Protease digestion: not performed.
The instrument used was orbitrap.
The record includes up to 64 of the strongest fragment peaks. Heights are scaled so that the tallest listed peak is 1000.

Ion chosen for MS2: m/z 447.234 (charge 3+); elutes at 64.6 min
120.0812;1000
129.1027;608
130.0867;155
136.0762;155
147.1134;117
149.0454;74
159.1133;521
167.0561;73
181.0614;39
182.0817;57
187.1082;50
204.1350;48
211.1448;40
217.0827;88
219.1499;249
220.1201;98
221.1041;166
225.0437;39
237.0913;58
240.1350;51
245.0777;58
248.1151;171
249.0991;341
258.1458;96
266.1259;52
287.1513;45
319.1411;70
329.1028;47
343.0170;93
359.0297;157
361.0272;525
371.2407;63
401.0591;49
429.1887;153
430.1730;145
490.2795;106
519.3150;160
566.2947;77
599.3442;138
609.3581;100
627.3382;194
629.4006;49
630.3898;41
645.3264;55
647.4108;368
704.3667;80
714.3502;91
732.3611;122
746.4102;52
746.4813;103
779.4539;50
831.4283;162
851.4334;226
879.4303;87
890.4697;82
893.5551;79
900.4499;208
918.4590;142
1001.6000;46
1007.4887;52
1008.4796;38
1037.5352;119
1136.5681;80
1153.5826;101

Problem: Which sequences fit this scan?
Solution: SVFRHFGSFQK (confident, 99%)

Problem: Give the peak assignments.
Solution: 147.1134 -> y(1) | 566.2947 -> y(5) | 1153.5826 -> y(9) | 187.1082 -> b(2) | 490.2795 -> b(4) | 627.3382 -> b(5) | 831.4283 -> b(7) | 918.4590 -> b(8) | 129.1027 -> y(1)-H2O | 130.0867 -> y(1)-NH3 | 258.1458 -> y(2)-NH3 | 1136.5681 -> y(9)-NH3 | 900.4499 -> b(8)-H2O | 159.1133 -> a(2) | 599.3442 -> a(5) | 890.4697 -> a(8) | 429.1887 -> internal HFGS | 120.0812 -> immonium F